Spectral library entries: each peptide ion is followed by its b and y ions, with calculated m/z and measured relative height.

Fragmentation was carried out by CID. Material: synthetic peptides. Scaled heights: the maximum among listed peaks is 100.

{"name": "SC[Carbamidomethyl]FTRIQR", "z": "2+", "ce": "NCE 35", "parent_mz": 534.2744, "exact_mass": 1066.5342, "peaks": [[175.119,44,"y_1"],[248.070,36,"b_2"],[286.685,13,"y_4^2+"],[303.178,17,"y_2"],[326.647,1,"b_5^2+"],[337.209,5,"y_5^2+"],[383.189,3,"b_6^2+"],[395.138,8,"b_3"],[410.743,35,"y_6^2+"],[416.262,40,"y_3"],[447.219,5,"b_7^2+"],[490.758,17,"y_7^2+"],[496.186,9,"b_4"],[572.363,3,"y_4"],[652.287,33,"b_5"],[673.410,5,"y_5"],[765.371,21,"b_6"],[820.479,5,"y_6"],[893.430,100,"b_7"]]}

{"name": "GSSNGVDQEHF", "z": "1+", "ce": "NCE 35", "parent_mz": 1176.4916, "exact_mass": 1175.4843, "peaks": [[560.246,13,"y_4"],[675.273,21,"y_5"],[745.311,2,"b_8"],[774.342,3,"y_6"],[831.363,13,"y_7"],[874.354,8,"b_9"],[945.406,11,"y_8"],[1011.413,100,"b_10"],[1032.438,25,"y_9"],[1119.470,2,"y_10"]]}

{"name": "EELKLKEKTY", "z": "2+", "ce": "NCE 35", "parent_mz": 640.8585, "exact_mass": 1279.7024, "peaks": [[259.092,14,"b_2"],[283.129,29,"y_2"],[372.177,5,"b_3"],[411.224,14,"y_3"],[455.274,14,"y_7^2+"],[499.798,57,"b_8^2+"],[500.271,19,"b_4"],[511.816,100,"y_8^2+"],[540.266,19,"y_4"],[550.322,81,"b_9^2+"],[576.337,19,"y_9^2+"],[613.356,24,"b_5"],[668.361,38,"y_5"],[741.451,10,"b_6"],[781.445,57,"y_6"],[870.493,10,"b_7"],[909.540,24,"y_7"],[998.588,33,"b_8"],[1022.624,10,"y_8"]]}

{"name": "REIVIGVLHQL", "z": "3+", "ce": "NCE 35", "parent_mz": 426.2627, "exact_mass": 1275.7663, "peaks": [[132.102,4,"y_1"],[199.113,6,"y_3^2+"],[249.655,6,"b_4^2+"],[255.655,4,"y_4^2+"],[260.160,2,"y_2"],[305.190,15,"y_5^2+"],[306.197,28,"b_5^2+"],[333.700,64,"y_6^2+"],[334.708,36,"b_6^2+"],[384.242,83,"b_7^2+"],[390.242,53,"y_7^2+"],[397.219,26,"y_3"],[399.235,17,"b_3"],[440.784,11,"b_8^2+"],[498.303,83,"b_4"],[509.314,6,"b_9^2+"],[510.303,100,"y_4"],[560.840,2,"y_10^2+"],[573.343,47,"b_10^2+"],[609.372,15,"y_5"],[611.388,36,"b_5"],[666.393,57,"y_6"],[668.409,36,"b_6"],[767.477,9,"b_7"],[779.477,4,"y_7"]]}

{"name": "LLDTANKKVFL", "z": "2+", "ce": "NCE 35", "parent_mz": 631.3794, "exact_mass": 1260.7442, "peaks": [[227.175,9,"b_2"],[279.170,21,"y_2"],[317.718,1,"y_5^2+"],[342.202,8,"b_3"],[374.739,2,"y_6^2+"],[378.239,2,"y_3"],[378.716,1,"b_7^2+"],[410.258,1,"y_7^2+"],[443.250,11,"b_4"],[460.782,27,"y_8^2+"],[492.298,22,"b_9^2+"],[506.334,7,"y_4"],[514.287,9,"b_5"],[518.295,52,"y_9^2+"],[565.832,100,"b_10^2+"],[574.837,51,"y_10^2+"],[748.472,9,"y_6"],[756.425,4,"b_7"],[819.509,9,"y_7"],[884.520,13,"b_8"],[920.556,11,"y_8"],[983.588,38,"b_9"],[1035.583,16,"y_9"],[1130.657,1,"b_10"]]}

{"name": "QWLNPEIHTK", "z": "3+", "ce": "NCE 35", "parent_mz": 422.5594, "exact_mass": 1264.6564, "peaks": [[248.160,5,"y_2"],[249.655,3,"y_4^2+"],[315.145,3,"b_2"],[362.703,100,"y_6^2+"],[385.219,5,"y_3"],[476.267,28,"y_8^2+"],[498.303,15,"y_4"],[542.272,3,"b_4"],[627.346,3,"y_5"],[724.399,5,"y_6"]]}

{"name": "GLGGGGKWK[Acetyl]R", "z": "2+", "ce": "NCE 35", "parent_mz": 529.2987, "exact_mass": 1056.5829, "peaks": [[171.113,1,"b_2"],[175.119,5,"y_1"],[228.134,4,"b_3"],[285.156,3,"b_4"],[342.177,1,"b_5"],[345.224,6,"y_2"],[357.190,6,"b_8^2+"],[358.714,1,"y_5^2+"],[387.224,7,"y_6^2+"],[399.199,4,"b_6"],[415.735,14,"y_7^2+"],[442.243,2,"b_9^2+"],[444.246,100,"y_8^2+"],[500.788,10,"y_9^2+"],[659.399,10,"y_4"],[713.373,5,"b_8"],[716.420,8,"y_5"],[773.442,10,"y_6"],[830.463,6,"y_7"],[883.478,7,"b_9"],[887.485,19,"y_8"]]}

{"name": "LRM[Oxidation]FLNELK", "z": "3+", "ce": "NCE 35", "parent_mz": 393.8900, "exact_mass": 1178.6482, "peaks": [[130.602,1,"y_2^2+"],[147.113,2,"y_1"],[209.118,2,"b_3^2+"],[252.145,2,"y_4^2+"],[260.197,12,"y_2"],[270.192,2,"b_2"],[282.652,7,"b_4^2+"],[308.687,4,"y_5^2+"],[339.194,43,"b_5^2+"],[382.221,4,"y_6^2+"],[417.228,5,"b_3"],[455.739,2,"y_7^2+"],[460.737,9,"b_7^2+"],[503.282,100,"y_4"],[517.279,2,"b_8^2+"],[533.789,5,"y_8^2+"],[564.296,22,"b_4"],[616.366,7,"y_5"],[677.380,4,"b_5"]]}

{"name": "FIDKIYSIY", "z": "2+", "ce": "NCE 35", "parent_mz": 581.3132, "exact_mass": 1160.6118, "peaks": [[182.081,28,"y_1"],[261.160,17,"b_2"],[295.165,8,"y_2"],[376.187,4,"b_3"],[382.197,12,"y_3"],[390.718,2,"b_6^2+"],[434.234,4,"b_7^2+"],[490.776,17,"b_8^2+"],[504.282,7,"b_4"],[545.261,13,"y_4"],[617.366,12,"b_5"],[658.345,2,"y_5"],[780.429,40,"b_6"],[786.440,6,"y_6"],[867.461,25,"b_7"],[901.467,55,"y_7"],[980.545,100,"b_8"]]}

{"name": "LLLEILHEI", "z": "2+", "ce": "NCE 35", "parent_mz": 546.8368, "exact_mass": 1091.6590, "peaks": [[227.175,35,"b_2"],[261.145,3,"y_2"],[340.259,10,"b_3"],[398.203,31,"y_3"],[416.768,2,"b_7^2+"],[433.753,23,"y_7^2+"],[469.302,19,"b_4"],[481.289,12,"b_8^2+"],[490.295,2,"y_8^2+"],[511.287,29,"y_4"],[582.386,18,"b_5"],[624.372,21,"y_5"],[695.470,19,"b_6"],[753.414,35,"y_6"],[832.529,10,"b_7"],[866.498,100,"y_7"],[961.572,9,"b_8"],[979.582,3,"y_8"]]}

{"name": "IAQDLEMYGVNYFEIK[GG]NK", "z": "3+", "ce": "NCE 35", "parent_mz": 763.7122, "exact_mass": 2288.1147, "peaks": [[261.156,7,"y_2"],[313.187,7,"b_3"],[428.214,9,"b_4"],[446.748,5,"y_6^2+"],[503.294,21,"y_3"],[528.280,3,"y_7^2+"],[541.298,14,"b_5"],[585.301,13,"y_8^2+"],[616.378,20,"y_4"],[634.835,4,"y_9^2+"],[663.346,44,"y_10^2+"],[670.341,15,"b_6"],[745.420,86,"y_5"],[801.381,12,"b_7"],[810.398,22,"y_12^2+"],[892.489,33,"y_6"],[931.461,42,"y_14^2+"],[964.444,10,"b_8"],[988.975,100,"y_15^2+"],[1021.466,7,"b_9"],[1053.004,95,"y_16^2+"],[1055.552,11,"y_7"],[1072.012,1,"b_17^2+"],[1088.523,47,"y_17^2+"],[1120.534,7,"b_10"],[1169.595,13,"y_8"],[1234.577,5,"b_11"],[1268.663,2,"y_9"],[1325.685,6,"y_10"],[1397.641,4,"b_12"],[1488.748,2,"y_11"],[1673.752,1,"b_14"]]}

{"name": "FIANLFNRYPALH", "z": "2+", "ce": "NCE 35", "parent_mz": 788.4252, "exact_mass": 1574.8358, "peaks": [[261.160,3,"b_2"],[269.161,9,"y_2"],[332.197,3,"b_3"],[340.198,4,"y_3"],[435.733,2,"y_7^2+"],[437.251,30,"y_4"],[446.240,5,"b_4"],[488.772,4,"b_8^2+"],[509.267,4,"y_8^2+"],[559.324,7,"b_5"],[565.809,4,"y_9^2+"],[570.303,4,"b_9^2+"],[600.314,11,"y_5"],[618.830,7,"b_10^2+"],[622.830,10,"y_10^2+"],[654.348,27,"b_11^2+"],[658.349,39,"y_11^2+"],[706.392,9,"b_6"],[710.890,52,"b_12^2+"],[714.891,7,"y_12^2+"],[756.415,24,"y_6"],[820.435,5,"b_7"],[870.458,24,"y_7"],[976.536,20,"b_8"],[1017.526,35,"y_8"],[1130.611,8,"y_9"],[1139.600,57,"b_9"],[1236.652,5,"b_10"],[1244.653,5,"y_10"],[1307.690,28,"b_11"],[1315.691,7,"y_11"],[1420.774,100,"b_12"]]}

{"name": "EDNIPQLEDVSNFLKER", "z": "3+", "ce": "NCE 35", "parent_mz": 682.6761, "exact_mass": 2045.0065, "peaks": [[359.120,2,"b_3"],[472.204,2,"b_4"],[618.815,1,"y_10^2+"],[787.912,100,"y_13^2+"],[844.454,2,"y_14^2+"],[901.476,3,"y_15^2+"]]}

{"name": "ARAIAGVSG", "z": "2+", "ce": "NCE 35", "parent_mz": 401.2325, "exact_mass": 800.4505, "peaks": [[163.071,44,"y_2"],[262.140,2,"y_3"],[319.161,4,"y_4"],[320.200,9,"b_7^2+"],[363.716,70,"b_8^2+"],[390.198,5,"y_5"],[412.267,6,"b_4"],[483.304,6,"b_5"],[540.325,4,"b_6"],[639.394,100,"b_7"]]}